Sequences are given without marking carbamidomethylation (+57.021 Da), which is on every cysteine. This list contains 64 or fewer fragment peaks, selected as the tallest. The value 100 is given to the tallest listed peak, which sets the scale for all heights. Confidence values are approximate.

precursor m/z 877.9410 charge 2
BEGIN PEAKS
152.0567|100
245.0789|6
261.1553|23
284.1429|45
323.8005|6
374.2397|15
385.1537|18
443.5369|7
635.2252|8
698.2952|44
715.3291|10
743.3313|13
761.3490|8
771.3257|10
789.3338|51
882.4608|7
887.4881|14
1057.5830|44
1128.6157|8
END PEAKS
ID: (pyro)-QLCQNAGLDALDVLNK [fairly confident, 90%]
Modifications: cyclisation to pyroglutamate on the N-terminus
Theoretical neutral mass: 1753.8669 Da
Precursor mass error: +0.3 ppm
Explained intensity: 38%
Cleavages seen: 6 of 15
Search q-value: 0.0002
From protein: T-complex protein 1 subunit eta (cct-7, Q9TZS5)
Observed mass: 1753.867 Da
Interpreted peaks:
BEGIN PEAKS
152.0567|100 ?
245.0789|6 ?
261.1553|23 y2
284.1429|45 ?
323.8005|6 ?
374.2397|15 y3
385.1537|18 b3
443.5369|7 ?
635.2252|8 ?
698.2952|44 b6
715.3291|10 ?
743.3313|13 ?
761.3490|8 ?
771.3257|10 ?
789.3338|51 ?
882.4608|7 ?
887.4881|14 y8
1057.5830|44 y10
1128.6157|8 y11
END PEAKS

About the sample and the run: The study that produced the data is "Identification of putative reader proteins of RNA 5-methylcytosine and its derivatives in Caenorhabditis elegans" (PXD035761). The material is from Caenorhabditis elegans. Sample conditions: material: whole worm lysate, RNA bait pulldown; time: gravid adult; medium: NGM plates with E. coli HB101. Enzyme: trypsin. Acquisition was done on Q Exactive. Fragments with a clear isotope pattern were recalculated as singly charged ions.